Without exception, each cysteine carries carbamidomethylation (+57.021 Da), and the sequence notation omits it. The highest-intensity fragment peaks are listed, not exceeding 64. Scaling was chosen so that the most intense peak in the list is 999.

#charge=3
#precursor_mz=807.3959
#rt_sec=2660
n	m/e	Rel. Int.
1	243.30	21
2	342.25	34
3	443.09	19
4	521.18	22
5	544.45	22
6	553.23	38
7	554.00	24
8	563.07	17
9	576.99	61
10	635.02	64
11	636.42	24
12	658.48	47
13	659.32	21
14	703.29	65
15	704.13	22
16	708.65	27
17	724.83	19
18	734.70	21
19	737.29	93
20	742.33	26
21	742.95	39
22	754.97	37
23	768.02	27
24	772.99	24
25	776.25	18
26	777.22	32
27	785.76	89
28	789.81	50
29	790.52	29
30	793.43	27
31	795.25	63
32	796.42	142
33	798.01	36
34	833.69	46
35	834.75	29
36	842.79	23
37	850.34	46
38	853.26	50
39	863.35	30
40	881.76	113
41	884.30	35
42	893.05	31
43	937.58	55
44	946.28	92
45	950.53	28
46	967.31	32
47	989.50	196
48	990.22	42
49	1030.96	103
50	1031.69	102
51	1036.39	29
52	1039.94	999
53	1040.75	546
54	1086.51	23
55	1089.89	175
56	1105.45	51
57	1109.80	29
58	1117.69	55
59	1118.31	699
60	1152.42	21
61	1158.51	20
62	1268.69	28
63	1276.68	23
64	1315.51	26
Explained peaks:
521.18 → y5
636.42 → y6
737.29 → y7
850.34 → y8
1105.45 → y11
553.23 → y11²⁺
1268.69 → y12
635.02 → y12²⁺
703.29 → y13²⁺
796.42 → y14²⁺
881.76 → y16²⁺
946.28 → y17²⁺
989.50 → y18²⁺
1039.94 → y19²⁺
1089.89 → y20²⁺
1118.31 → y21²⁺
342.25 → b4
443.09 → b5
1152.42 → b11
576.99 → b11²⁺
1315.51 → b12
658.48 → b12²⁺
742.33 → b14²⁺
785.76 → b15²⁺
893.05 → b17²⁺
950.53 → b18²⁺
1036.39 → b20²⁺
1030.96 → y19-H2O²⁺
What it could be:
1) NAGVTSQ(+0.98)GLWHYPASITDTATTK (confidence 95%)
Error: +0.1 ppm | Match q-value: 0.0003 | Stretches of unproven order: N1-A2, G8-L9, P13-A14, T19-A20, T21-K23

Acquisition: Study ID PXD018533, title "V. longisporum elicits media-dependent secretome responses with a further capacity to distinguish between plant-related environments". Sample source (organism): Verticillium longisporum. The study compares the secreted proteins (exoproteome) of the vascular plant pathogen Verticillium longisporum grown in different media, including non-plant media, pectin-rich simulated xylem medium and xylem sap extracted from Brassica napus. Pre-grown mycelium was shifted into each medium for four days, and supernatant proteins were analysed by gel-based label-free LC-MS/MS. Supernatant proteins precipitated with TCA/acetone, separated by 12% SDS-PAGE, lanes cut into ten slices, in-gel trypsin digestion; C18 PepMap nano-LC with LTQ Velos Pro MS/MS; Proteome Discoverer Sequest/Mascot search, spectral counting. Experimental condition: strain: Vl43; material: culture supernatant (exoproteome); medium: simulated xylem medium; time: 4 days in test medium after 4 days pre-culture. Proteolytic enzyme: trypsin. Mass spectrometer: LTQ Orbitrap Velos. Fragmentation method: CID. Fragment m/z values are accurate only to about 0.5.